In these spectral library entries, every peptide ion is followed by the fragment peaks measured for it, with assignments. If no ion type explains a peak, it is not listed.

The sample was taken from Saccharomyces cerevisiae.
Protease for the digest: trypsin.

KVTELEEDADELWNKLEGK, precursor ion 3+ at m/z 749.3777
1259.570 / 57.3 b11+
1231.615 / 26.1 y10+
1130.526 / 39.4 b10+
1009.980 / 39.4 y17++
987.561 / 27.6 y8+
944.463 / 32.2 b8+
874.478 / 100.0 y7+
856.457 / 16.8 y7-H2O+
688.400 / 70.1 y6+
574.357 / 22.4 y5+
571.342 / 26.1 b5+
446.261 / 37.5 y4+
429.225 / 27.1 y7-NH3++
315.166 / 21.2 y3-H2O+
228.171 / 26.3 b2+
211.143 / 16.0 b2-NH3+
204.134 / 60.9 y2+
159.091 / 44.0 immonium W
Match confidence: 99%